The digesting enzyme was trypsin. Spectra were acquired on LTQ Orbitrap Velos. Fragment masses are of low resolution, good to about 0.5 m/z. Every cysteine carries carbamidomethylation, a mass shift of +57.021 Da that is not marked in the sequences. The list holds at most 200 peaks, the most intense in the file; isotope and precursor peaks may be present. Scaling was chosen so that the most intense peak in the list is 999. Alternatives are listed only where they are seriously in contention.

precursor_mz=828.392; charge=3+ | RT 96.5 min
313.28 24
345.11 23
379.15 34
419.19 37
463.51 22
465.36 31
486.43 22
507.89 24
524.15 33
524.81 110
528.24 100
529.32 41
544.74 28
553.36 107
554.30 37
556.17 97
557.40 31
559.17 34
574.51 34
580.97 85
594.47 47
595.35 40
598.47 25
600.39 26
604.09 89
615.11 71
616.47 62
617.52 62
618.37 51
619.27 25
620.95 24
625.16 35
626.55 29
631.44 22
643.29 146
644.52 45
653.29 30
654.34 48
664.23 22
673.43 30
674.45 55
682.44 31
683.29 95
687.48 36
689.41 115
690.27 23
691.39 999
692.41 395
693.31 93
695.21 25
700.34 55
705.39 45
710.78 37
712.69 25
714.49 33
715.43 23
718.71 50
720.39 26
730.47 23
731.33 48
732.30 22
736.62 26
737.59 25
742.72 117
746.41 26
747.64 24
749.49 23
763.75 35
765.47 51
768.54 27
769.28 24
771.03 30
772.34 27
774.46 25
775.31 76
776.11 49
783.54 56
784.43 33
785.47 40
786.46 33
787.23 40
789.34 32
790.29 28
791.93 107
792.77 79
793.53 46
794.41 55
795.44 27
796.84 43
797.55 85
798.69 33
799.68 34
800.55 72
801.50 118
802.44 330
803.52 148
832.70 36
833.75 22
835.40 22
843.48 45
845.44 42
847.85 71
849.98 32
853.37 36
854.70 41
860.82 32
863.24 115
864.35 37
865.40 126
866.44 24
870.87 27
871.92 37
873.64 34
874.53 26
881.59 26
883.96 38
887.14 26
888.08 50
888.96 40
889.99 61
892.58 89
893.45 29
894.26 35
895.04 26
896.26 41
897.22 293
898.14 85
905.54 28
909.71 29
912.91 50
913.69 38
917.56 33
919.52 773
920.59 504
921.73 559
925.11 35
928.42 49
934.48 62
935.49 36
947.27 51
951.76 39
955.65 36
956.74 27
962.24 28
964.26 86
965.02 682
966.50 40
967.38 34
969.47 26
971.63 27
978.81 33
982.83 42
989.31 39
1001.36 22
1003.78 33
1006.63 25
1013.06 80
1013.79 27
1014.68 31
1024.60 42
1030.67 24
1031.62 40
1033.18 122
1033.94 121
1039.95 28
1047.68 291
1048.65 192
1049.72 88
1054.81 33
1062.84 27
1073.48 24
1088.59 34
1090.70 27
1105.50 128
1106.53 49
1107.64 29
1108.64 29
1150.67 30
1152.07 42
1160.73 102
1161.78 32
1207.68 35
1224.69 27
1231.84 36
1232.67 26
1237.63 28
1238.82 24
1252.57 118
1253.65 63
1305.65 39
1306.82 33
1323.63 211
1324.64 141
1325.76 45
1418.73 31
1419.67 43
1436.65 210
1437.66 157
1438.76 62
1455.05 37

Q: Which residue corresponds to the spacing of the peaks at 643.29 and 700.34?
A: Gap 57.05: glycine (G), residue mass 57.02.

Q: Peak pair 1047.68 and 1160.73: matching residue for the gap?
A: The interval measures 113.05 and matches leucine or isoleucine (L/I), residue mass 113.08.

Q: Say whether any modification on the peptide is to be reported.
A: Yes, the peptide bears cyclisation to pyroglutamate on the N-terminus.

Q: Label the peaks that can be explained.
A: b3+ 419.19; a4+ 528.24; b10++ 553.36; b4+ 556.17; y10++ 580.97; b5+ 643.29; b6-NH3+ 683.29; y6+ 691.39; y6+ isotope 692.41; b6+ 700.34; y20+++ 742.72; b7+ 863.24; b7+ isotope 864.35; y16++ 892.58; b16++ 897.22; y8+ 919.52; y8+ isotope 920.59; b8+ 934.48; b8+ isotope 935.49; y19++ 1033.18; y9+ 1047.68; y9+ isotope 1048.65; b10+ 1105.50; b10+ isotope 1106.53; y10+ 1160.73; y10+ isotope 1161.78; y11+ 1231.84; y11+ isotope 1232.67; b11+ 1252.57; b11+ isotope 1253.65; b12+ 1323.63; b12+ isotope 1324.64; b13+ 1436.65; b13+ isotope 1437.66

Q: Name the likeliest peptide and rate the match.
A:
1. (-17.03)-QFCHSGYANGFALKVEPSQFGR (99%)

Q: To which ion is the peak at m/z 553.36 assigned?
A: The ion b10++ gives the peak at m/z 553.36; it corresponds to the first 10 residues (QFCHSGYANG), charge 2+.